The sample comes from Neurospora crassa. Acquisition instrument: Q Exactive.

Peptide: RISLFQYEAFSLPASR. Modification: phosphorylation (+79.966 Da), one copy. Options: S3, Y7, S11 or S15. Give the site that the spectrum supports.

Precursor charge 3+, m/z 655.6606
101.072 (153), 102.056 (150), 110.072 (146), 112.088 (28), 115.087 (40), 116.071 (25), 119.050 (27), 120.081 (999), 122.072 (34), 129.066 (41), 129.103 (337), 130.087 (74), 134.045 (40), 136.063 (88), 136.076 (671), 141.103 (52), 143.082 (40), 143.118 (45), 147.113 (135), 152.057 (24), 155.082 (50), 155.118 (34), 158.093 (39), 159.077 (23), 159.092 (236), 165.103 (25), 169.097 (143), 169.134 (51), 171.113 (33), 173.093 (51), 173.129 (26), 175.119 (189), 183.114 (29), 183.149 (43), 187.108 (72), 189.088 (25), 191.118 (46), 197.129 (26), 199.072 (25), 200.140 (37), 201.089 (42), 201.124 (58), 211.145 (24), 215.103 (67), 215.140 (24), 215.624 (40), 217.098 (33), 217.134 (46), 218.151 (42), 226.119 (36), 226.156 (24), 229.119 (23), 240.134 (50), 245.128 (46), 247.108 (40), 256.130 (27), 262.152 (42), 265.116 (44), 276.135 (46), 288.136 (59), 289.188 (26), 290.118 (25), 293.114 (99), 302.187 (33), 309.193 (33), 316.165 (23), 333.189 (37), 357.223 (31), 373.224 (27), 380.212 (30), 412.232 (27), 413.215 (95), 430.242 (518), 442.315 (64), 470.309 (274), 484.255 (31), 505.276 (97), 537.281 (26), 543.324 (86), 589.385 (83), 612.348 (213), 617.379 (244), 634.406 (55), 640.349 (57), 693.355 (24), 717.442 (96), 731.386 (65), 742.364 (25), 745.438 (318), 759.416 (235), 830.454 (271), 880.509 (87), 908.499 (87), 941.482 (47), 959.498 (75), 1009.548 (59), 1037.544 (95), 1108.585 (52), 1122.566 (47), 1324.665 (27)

So it is S11: RISLFQYEAFS[Phospho]LPASR. A modification at S11 accounts for b7 at 908.499, b8 at 1037.544 and b9 at 1108.585, whereas one at Y7 does not. y2 at 262.152, y4 at 430.242 and y5 at 543.324 can be matched with the modification on S11, but not with it on S15. S11 accounts for b4 at 470.309, b5 at 617.379 and b6 at 745.438, which S3 cannot do.

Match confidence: very strong
Assignments: 101.072 immonium Q, 102.056 immonium E, 112.088 immonium R-NH3, 120.081 immonium F, 136.076 immonium Y, 141.103 internal PA-CO, 158.093 y1-NH3, 159.077 internal AS, 169.097 internal PA, 173.093 internal EA-CO, 173.129 internal IS-CO, 175.119 y1, 183.114 internal IS-H2O, 183.149 internal LP-CO, 201.089 internal EA, 201.124 internal IS, 211.145 internal LP, 215.624 y4++, 245.128 y2-NH3, 256.130 internal PAS, 262.152 y2, 265.116 internal YE-CO, 276.135 internal FQ, 293.114 internal YE, 309.193 b5++, 316.165 y3-NH3, 333.189 y3, 357.223 b3, 373.224 b6++, 380.212 y7-H3PO4++, 412.232 y4-H2O, 413.215 y4-NH3, 430.242 y4, 442.315 a4, 470.309 b4, 543.324 y5, 589.385 a5, 612.348 y6-H3PO4, 617.379 b5, 717.442 a6, 745.438 b6, 759.416 y7-H3PO4, 830.454 y8-H3PO4, 880.509 a7, 908.499 b7, 959.498 y9-H3PO4, 1009.548 a8, 1037.544 b8, 1108.585 b9, 1122.566 y10-H3PO4, 1324.665 b11-H3PO4